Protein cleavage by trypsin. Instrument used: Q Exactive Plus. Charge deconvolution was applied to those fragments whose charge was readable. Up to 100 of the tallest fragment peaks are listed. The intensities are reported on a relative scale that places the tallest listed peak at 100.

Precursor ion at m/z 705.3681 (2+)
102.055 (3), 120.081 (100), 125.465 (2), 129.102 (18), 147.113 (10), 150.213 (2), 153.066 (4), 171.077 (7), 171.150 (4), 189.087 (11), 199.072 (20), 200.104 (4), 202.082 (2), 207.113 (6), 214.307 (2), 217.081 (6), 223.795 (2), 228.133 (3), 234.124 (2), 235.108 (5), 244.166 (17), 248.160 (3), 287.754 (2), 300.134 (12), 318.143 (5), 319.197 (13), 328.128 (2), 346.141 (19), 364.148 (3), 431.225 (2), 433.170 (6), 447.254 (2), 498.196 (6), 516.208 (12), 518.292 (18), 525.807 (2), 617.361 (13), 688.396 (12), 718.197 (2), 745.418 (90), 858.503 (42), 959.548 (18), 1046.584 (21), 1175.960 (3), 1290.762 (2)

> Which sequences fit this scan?
ESFSTLGAVAQATK (prob. 0.99)

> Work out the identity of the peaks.
ion	m/z
y1	147.113
y2	248.160
y3	319.197
y4	447.254
y5	518.292
y6	617.361
y7	688.396
y8	745.418
y9	858.503
y10	959.548
y11	1046.584
b2	217.081
b3	364.148
y1-H2O	129.102
b2-H2O	199.072
b3-H2O	346.141
b4-H2O	433.170
a1	102.055
a2	189.087
internal AQ	200.104
internal SF-CO	207.113
internal GAV	228.133
internal SF	235.108
imm(F)	120.081

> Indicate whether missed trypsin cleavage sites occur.
There are none.